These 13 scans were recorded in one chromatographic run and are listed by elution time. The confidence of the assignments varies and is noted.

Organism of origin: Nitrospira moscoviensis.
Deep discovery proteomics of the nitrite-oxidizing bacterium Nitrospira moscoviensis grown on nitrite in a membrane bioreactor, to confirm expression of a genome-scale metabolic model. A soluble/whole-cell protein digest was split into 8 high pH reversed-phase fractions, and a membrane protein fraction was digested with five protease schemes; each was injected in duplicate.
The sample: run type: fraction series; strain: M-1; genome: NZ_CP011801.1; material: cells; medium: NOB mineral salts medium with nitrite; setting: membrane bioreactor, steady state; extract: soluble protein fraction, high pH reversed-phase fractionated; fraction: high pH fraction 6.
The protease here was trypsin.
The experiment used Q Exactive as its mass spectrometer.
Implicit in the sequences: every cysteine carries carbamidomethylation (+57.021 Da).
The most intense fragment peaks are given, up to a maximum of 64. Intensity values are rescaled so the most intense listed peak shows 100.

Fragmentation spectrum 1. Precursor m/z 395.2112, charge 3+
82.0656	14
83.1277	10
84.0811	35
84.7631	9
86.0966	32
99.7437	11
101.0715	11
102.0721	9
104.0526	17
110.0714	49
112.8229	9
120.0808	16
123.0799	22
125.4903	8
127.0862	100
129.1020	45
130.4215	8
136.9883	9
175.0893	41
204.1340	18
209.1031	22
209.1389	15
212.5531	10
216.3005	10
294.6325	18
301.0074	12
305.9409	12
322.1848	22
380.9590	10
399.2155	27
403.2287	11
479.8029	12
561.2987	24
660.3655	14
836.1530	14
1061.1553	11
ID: AMLAHVASAQGK (probable, 90%)
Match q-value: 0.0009
Identified fragments: 84.0811 (imm. K-17), 86.0966 (imm. L/I), 101.0715 (imm. Q), 104.0526 (imm. M), 110.0714 (imm. H), 129.1020 (y1-18), 175.0893 (a2), 204.1340 (y2), 322.1848 (int LAH), 399.2155 (y8^2+), 403.2287 (y4), 561.2987 (y6), 660.3655 (y7)

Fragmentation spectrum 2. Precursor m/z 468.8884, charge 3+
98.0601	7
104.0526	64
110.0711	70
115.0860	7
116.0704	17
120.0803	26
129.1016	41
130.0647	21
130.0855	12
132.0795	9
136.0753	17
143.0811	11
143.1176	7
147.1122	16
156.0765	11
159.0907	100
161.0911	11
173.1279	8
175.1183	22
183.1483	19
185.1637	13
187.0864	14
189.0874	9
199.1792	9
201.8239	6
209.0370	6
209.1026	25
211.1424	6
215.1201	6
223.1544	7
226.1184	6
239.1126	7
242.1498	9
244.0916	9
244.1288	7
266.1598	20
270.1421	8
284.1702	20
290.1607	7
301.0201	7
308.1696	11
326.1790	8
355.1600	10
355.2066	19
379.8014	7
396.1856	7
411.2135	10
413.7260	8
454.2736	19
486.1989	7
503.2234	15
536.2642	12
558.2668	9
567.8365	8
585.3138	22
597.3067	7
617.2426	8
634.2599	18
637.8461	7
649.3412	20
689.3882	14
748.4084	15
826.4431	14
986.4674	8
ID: KDQMMWMVAHK (confident, 99%)
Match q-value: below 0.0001
Identified fragments: 104.0526 (imm. M), 110.0711 (imm. H), 129.1016 (y1-18), 130.0855 (y1-17), 147.1122 (y1), 159.0907 (imm. W), 209.1026 (int AH), 226.1184 (b2-18), 244.0916 (int DQ), 244.1288 (b2), 266.1598 (y2-18), 284.1702 (y2), 308.1696 (int VAH), 355.1600 (b3-17), 355.2066 (y3), 454.2736 (y4), 486.1989 (b4-17), 503.2234 (b4), 585.3138 (y5), 617.2426 (b5-17), 634.2599 (b5)

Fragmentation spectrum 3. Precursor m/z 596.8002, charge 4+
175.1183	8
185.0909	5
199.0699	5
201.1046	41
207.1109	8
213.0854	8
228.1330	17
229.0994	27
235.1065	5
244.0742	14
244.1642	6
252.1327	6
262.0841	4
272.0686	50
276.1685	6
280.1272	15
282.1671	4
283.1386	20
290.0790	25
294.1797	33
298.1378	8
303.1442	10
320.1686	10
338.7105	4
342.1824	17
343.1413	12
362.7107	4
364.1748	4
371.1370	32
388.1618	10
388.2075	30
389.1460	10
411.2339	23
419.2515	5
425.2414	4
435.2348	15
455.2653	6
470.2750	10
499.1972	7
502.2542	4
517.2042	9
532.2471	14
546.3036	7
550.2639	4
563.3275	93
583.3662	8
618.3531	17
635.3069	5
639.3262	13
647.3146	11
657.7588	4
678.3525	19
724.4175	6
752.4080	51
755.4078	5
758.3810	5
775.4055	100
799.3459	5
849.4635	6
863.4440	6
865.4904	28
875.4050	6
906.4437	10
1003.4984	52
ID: ECVQPGQKPMLIPMPDYRPK (confident, 99%)
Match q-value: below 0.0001
Identified fragments: 185.0909 (int PD-28), 201.1046 (int PM-28), 213.0854 (int PD), 228.1330 (int VQ), 229.0994 (int PM), 244.1642 (y2), 262.0841 (a2), 272.0686 (b2-18), 282.1671 (y4^2+), 283.1386 (int QPG), 290.0790 (b2), 320.1686 (int YR), 342.1824 (int PML), 371.1370 (b3-18), 388.1618 (int CVQ), 388.2075 (y6^2+), 389.1460 (b3), 411.2339 (int PGQK), 455.2653 (int PMLI), 470.2750 (int KPML), 499.1972 (b4-18), 502.2542 (y8^2+), 517.2042 (b4), 532.2471 (int PDYR), 546.3036 (y4-17), 563.3275 (y4), 639.3262 (int PGQKPM), 678.3525 (y5), 758.3810 (y6-17), 775.4055 (y6), 906.4437 (y7), 1003.4984 (y8)

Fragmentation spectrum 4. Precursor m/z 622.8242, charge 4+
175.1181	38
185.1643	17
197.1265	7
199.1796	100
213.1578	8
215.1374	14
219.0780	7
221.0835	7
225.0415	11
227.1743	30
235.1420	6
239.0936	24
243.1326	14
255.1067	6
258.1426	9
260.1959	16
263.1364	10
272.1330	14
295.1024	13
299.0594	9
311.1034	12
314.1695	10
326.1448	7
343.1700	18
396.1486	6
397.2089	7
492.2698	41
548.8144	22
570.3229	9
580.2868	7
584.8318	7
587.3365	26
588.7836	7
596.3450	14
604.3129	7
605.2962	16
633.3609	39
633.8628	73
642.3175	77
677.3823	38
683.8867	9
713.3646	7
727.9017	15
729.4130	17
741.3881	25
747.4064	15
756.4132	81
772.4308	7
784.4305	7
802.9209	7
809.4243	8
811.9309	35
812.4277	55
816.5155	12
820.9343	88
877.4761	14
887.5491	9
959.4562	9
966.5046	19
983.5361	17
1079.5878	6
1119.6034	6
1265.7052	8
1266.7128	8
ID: LRDAADVAM[+15.9949]YTPGSHAGLSVSILK (probable, 90%)
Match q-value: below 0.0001
Identified fragments: 258.1426 (int GLS), 260.1959 (y2), 343.1700 (int RDA), 584.8318 (y12^2+), 633.3609 (y13^2+), 642.3175 (b6), 683.8867 (y14^2+), 741.3881 (b7), 756.4132 (y15-18^2+), 784.4305 (a8), 812.4277 (b8), 816.5155 (y8), 887.5491 (y9), 959.4562 (b9), 1265.7052 (y13), 1266.7128 (y13 13C)

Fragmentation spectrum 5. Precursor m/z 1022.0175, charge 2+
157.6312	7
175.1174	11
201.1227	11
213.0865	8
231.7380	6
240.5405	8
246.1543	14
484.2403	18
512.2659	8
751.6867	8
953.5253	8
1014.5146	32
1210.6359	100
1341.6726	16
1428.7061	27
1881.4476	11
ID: TVETALSMPVPSVSTPAEAR (probable, 90%)
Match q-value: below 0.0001
Identified fragments: 175.1174 (y1), 201.1227 (b2), 246.1543 (y2), 484.2403 (b5-18), 1014.5146 (y10), 1210.6359 (y12), 1341.6726 (y13), 1428.7061 (y14)

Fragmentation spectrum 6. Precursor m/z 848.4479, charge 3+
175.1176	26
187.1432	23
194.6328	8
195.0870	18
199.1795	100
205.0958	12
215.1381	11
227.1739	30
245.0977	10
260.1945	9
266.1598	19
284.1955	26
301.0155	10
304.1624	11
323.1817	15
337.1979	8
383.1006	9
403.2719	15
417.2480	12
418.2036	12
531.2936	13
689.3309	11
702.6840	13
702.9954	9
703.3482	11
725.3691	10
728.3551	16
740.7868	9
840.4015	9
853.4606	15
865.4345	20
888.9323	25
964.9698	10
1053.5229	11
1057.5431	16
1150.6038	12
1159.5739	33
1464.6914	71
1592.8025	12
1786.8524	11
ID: LIGFVNLGHKPSLEFYSHDELK (probable, 90%)
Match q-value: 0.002
Identified fragments: 195.0870 (int GH), 199.1795 (a2), 205.0958 (int GF), 227.1739 (b2), 260.1945 (y2), 266.1598 (int HK), 284.1955 (b3), 304.1624 (int GFV), 323.1817 (int GHK), 417.2480 (int IGFV), 418.2036 (int GFVN), 728.3551 (y6), 865.4345 (y14^2+), 1464.6914 (y12), 1592.8025 (y13), 1786.8524 (y15)

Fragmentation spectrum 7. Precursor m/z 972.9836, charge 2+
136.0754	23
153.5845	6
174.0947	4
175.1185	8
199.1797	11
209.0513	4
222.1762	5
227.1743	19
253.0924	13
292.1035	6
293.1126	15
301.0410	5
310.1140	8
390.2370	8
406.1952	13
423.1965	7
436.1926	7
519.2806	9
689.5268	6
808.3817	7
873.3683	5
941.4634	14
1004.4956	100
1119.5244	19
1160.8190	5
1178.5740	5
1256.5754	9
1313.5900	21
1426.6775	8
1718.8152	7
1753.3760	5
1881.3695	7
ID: LLYELGHDPVMQLTCR (confident, 99%)
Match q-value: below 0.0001
Identified fragments: 136.0754 (imm. Y), 175.1185 (y1), 199.1797 (a2), 227.1743 (b2), 253.0924 (int HD), 293.1126 (int YE), 310.1140 (int GHD), 390.2370 (b3), 406.1952 (int LYE), 423.1965 (int LGHD), 436.1926 (y3), 519.2806 (b4), 808.3817 (y6), 941.4634 (b8), 1004.4956 (y8), 1119.5244 (y9), 1256.5754 (y10), 1313.5900 (y11), 1426.6775 (y12), 1718.8152 (y14)

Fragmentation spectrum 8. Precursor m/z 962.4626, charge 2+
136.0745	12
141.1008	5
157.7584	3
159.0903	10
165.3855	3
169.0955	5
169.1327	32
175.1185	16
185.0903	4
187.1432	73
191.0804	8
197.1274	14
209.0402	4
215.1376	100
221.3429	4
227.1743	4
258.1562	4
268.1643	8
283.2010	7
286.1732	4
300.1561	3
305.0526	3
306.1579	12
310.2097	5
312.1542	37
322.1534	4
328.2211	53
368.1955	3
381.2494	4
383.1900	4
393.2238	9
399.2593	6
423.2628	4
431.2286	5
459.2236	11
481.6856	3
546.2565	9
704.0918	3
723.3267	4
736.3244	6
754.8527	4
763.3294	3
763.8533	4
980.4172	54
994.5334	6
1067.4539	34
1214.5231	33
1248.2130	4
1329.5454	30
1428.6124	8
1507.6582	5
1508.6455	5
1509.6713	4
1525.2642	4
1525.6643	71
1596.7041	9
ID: TILAPVDFSPCSNEAFR (confident, 99%)
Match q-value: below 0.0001
Identified fragments: 141.1008 (int AP-28), 169.0955 (int AP), 175.1185 (y1), 185.0903 (int SP), 187.1432 (a2), 197.1274 (b2-18), 215.1376 (b2), 227.1743 (int IL), 268.1643 (int APV), 310.2097 (b3-18), 312.1542 (int PVD), 328.2211 (b3), 381.2494 (b4-18), 383.1900 (int APVD), 393.2238 (y3), 399.2593 (b4), 459.2236 (int PVDF), 546.2565 (int PVDFS), 763.3294 (y13^2+), 980.4172 (y8), 1067.4539 (y9), 1214.5231 (y10), 1329.5454 (y11), 1428.6124 (y12), 1507.6582 (y13-18), 1508.6455 (y13-17), 1525.6643 (y13), 1596.7041 (y14)

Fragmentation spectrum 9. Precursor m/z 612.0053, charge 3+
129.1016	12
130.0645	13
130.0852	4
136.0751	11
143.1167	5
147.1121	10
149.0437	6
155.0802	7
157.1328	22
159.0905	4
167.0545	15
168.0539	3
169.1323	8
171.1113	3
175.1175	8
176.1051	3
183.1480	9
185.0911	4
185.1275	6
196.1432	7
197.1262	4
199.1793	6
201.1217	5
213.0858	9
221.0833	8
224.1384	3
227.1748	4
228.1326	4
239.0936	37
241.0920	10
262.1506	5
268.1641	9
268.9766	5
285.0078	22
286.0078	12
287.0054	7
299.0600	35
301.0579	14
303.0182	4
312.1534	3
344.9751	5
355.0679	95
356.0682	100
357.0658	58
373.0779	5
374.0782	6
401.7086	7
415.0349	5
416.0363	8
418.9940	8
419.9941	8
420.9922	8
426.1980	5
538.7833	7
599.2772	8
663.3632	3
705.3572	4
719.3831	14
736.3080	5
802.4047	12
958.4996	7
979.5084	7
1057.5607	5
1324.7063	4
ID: AIDPLPGIVFLVHGEEK (probable, 90%)
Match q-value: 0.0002
Identified fragments: 129.1016 (y1-18), 130.0852 (y1-17), 147.1121 (y1), 157.1328 (a2), 185.1275 (b2), 599.2772 (y5), 958.4996 (y8), 1057.5607 (y9), 1324.7063 (y12)

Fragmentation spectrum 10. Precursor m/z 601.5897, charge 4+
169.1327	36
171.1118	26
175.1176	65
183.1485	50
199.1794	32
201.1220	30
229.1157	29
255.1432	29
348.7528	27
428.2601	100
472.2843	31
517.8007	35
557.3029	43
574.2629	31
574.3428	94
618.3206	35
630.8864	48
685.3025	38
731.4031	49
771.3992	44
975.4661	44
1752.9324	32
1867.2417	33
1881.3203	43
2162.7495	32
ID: RLKPDDVPLLIMLQDVEPVGR (probable, 90%)
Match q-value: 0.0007
Identified fragments: 175.1176 (y1), 201.1220 (int VE-28), 229.1157 (int VE), 428.2601 (y4), 517.8007 (b9^2+), 557.3029 (y5), 574.3428 (b10^2+), 630.8864 (b11^2+), 771.3992 (y7)

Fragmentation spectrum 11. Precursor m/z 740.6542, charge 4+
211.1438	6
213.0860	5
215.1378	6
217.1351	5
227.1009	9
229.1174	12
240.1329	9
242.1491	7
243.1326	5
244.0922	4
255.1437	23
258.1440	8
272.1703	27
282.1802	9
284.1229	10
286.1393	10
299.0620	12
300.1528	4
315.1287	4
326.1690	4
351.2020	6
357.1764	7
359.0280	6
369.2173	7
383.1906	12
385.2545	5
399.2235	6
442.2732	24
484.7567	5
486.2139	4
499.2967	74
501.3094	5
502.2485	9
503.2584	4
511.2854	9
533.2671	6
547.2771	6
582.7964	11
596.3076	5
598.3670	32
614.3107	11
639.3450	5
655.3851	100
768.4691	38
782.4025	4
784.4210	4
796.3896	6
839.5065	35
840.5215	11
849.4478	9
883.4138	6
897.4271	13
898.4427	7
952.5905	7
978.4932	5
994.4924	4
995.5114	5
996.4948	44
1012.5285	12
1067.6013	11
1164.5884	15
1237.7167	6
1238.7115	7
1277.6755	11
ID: LGADEKPADVPAISTGSLGLDIALGVGGLPR (confident, 99%)
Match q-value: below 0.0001
Identified fragments: 211.1438 (int LP), 229.1174 (int LD), 240.1329 (int EK-18), 242.1491 (b3), 244.0922 (int GAD), 255.1437 (y2-17), 258.1440 (int EK), 272.1703 (y2), 282.1802 (int PAI), 284.1229 (int PAD), 286.1393 (int ADV), 300.1528 (int DIA), 357.1764 (b4), 383.1906 (b8-17^2+), 385.2545 (y3), 399.2235 (int LGLD), 442.2732 (y4), 486.2139 (b5), 499.2967 (y5), 547.2771 (b11^2+), 582.7964 (b12^2+), 596.3076 (b6-18), 598.3670 (y6), 614.3107 (b6), 655.3851 (y7), 768.4691 (y8), 782.4025 (b8), 839.5065 (y9), 897.4271 (b9), 952.5905 (y10), 978.4932 (b10-18), 995.5114 (b21-18^2+), 996.4948 (b10), 1164.5884 (b12), 1237.7167 (y13), 1238.7115 (y13 13C), 1277.6755 (b13)

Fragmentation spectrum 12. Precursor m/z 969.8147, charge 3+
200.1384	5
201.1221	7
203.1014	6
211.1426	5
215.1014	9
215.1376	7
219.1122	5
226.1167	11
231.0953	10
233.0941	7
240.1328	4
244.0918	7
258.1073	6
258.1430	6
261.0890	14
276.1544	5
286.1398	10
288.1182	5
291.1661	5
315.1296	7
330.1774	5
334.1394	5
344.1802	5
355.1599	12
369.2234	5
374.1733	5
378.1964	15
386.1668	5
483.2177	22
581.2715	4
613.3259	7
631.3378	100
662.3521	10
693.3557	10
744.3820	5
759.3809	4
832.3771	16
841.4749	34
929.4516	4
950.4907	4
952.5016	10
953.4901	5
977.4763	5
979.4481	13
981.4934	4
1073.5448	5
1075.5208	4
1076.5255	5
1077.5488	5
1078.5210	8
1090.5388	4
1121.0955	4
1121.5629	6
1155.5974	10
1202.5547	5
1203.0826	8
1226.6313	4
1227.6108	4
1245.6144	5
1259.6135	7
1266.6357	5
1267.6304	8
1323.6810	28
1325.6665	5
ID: AFDQADALFVTEIYPAGEQPIPGVSGSK (probable, 90%)
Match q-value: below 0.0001
Identified fragments: 201.1221 (int VT), 203.1014 (int TE-28), 211.1426 (int PI), 219.1122 (b2), 226.1167 (int QP), 231.0953 (int TE), 244.0918 (int DQ), 258.1073 (int EQ), 291.1661 (y3), 315.1296 (int DQA), 334.1394 (b3), 344.1802 (int TEI), 355.1599 (int EQP), 378.1964 (y4), 386.1668 (int QADA), 483.2177 (int PAGEQ), 613.3259 (y7-18), 631.3378 (y7), 662.3521 (y14^2+), 832.3771 (b8), 841.4749 (y9), 952.5016 (y10-17), 979.4481 (b9), 1078.5210 (b10), 1155.5974 (y12), 1226.6313 (y13), 1323.6810 (y14)

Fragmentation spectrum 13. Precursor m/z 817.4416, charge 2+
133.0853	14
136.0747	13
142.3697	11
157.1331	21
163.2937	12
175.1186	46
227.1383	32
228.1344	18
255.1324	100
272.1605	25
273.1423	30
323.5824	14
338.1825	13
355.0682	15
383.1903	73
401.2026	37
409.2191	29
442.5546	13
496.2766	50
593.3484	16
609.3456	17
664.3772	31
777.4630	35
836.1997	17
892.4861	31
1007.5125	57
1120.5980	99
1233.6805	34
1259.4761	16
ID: ATVELKSEAQMVTVK (possible, 60%); alternatively other (possible, 40%)
Identified fragments: 272.1605 (b3), 383.1903 (b4-18), 401.2026 (b4), 496.2766 (b5-18), 1120.5980 (y10), 1233.6805 (y11)